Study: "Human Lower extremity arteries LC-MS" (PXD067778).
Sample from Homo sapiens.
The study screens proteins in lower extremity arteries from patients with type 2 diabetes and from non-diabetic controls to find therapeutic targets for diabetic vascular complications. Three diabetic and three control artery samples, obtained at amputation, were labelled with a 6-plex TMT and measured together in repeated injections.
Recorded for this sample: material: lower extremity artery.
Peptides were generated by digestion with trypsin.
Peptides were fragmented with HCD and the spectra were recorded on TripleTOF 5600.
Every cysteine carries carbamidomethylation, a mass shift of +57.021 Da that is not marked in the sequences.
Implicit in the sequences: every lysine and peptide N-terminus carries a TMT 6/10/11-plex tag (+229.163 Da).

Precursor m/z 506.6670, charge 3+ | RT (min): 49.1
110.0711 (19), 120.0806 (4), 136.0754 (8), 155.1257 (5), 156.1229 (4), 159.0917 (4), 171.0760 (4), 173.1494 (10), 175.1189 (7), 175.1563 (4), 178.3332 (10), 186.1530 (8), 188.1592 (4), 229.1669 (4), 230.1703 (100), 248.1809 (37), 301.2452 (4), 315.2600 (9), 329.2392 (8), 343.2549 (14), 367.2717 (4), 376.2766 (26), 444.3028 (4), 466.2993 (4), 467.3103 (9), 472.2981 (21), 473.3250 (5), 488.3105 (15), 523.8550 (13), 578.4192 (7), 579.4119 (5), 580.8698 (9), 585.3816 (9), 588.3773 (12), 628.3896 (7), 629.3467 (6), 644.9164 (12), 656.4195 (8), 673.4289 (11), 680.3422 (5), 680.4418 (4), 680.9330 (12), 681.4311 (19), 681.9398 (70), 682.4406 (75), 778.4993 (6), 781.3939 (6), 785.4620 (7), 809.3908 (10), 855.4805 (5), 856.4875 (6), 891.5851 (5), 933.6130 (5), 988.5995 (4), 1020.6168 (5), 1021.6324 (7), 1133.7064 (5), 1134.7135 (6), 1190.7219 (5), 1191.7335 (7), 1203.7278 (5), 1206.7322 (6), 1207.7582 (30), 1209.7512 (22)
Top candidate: LELAEKK, 65% / LEIAEKK, 35%
These differ only by I and L, which have the same mass.
Measured neutral mass: 1516.979 Da
Peak identities (best match): 230.1703 (intact tag), 315.2600 (a1), 343.2549 (b1), 367.2717 (y2(2+)), 376.2766 (y1), 444.3028 (a2), 467.3103 (y4(2+)), 472.2981 (b2), 523.8550 (y5(2+)), 585.3816 (b3), 588.3773 (y6(2+)), 656.4195 (b4), 785.4620 (b5), 933.6130 (y4)